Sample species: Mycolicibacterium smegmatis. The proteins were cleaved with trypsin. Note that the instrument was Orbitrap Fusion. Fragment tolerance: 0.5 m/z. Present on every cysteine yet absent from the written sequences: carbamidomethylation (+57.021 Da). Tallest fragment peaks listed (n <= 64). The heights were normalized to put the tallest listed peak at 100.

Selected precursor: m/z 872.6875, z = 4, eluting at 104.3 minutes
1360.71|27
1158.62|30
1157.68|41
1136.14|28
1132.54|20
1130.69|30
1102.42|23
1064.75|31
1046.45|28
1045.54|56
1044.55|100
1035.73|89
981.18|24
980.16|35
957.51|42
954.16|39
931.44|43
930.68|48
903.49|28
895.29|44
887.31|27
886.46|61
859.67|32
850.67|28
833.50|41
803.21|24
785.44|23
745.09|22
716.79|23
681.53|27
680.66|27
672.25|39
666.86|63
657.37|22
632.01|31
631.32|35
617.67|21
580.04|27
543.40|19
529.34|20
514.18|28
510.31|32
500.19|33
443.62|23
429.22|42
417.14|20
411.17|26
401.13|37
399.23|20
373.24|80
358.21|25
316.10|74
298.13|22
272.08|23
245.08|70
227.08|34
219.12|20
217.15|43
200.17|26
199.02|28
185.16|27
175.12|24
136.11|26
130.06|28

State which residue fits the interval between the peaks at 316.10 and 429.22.
The peaks are 113.12 apart, matching leucine or isoleucine (L/I) with residue mass 113.08.

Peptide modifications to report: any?
Negative.

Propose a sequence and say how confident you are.
EDALVTWATHHVPFIAAVEDGALSATQFHPEK, probability 99%

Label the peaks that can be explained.
y3 (373.24) | y4 (510.31) | y5 (657.37) | y6 (785.44) | y8 (957.51) | y9 (1044.55) | y10 (1157.68) | y16^2 (850.67) | y20^2 (1064.75) | y26^3 (954.16) | b2 (245.08) | b3 (316.10) | b4 (429.22) | b11^2 (631.32) | b12 (1360.71) | b14^2 (803.21) | b15^2 (859.67) | b16^2 (895.29) | b17^2 (930.68) | b18^2 (980.16) | b20^2 (1102.42) | b21^2 (1130.69) | y1-NH3 (130.06) | b2-H2O (227.08) | b3-H2O (298.13) | b4-H2O (411.17) | b19-H2O^2 (1035.73) | a2 (217.15) | y7 or b8 (886.46) | y9 M+1 (1045.54) | y10 M+1 (1158.62)

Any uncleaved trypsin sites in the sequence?
The peptide contains none.

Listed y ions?
y3, y4, y5, y6, y8, y9, y10, y16, y20 and y26.